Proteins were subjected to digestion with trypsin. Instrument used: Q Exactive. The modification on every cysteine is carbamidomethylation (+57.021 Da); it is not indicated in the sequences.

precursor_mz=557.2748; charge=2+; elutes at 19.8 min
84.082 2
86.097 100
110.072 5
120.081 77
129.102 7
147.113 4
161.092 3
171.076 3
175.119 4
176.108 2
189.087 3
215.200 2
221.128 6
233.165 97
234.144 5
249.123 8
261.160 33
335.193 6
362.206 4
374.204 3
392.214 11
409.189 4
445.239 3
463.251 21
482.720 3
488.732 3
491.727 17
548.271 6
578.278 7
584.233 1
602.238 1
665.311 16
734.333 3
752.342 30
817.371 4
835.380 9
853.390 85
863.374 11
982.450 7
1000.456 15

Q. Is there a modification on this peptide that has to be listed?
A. Negative.

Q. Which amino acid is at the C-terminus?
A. K, lysine.

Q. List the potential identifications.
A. IFTSSDAGTSK
Posterior probability: 99%

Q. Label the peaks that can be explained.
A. y1 (147.11), y2 (234.14), y3 (335.19), y4 (392.21), y5 (463.25), y6 (578.28), y7 (665.31), y8 (752.34), y9 (853.39), y10 (1000.46), b2 (261.16), b3 (362.21), y1-18 (129.10), y4-18 (374.20), y5-18 (445.24), y8-18 (734.33), y9-18 (835.38), y10-18 (982.45), y10-18(2+) (491.73), a2 (233.17), prec-18(2+) (548.27), internal-TS-28 (161.09), internal-TS-18 (171.08), internal-TS (189.09), internal-FT-28 (221.13), internal-FT (249.12), immonium K-17 (84.08), immonium L/I (86.10), immonium F (120.08)

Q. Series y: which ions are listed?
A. y1, y2, y3, y4, y5, y6, y7, y8, y9 and y10.

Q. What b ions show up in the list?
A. b2 and b3.

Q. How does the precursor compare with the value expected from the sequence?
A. Using the theoretical m/z of 557.2748, one obtains an error of +0.1 ppm.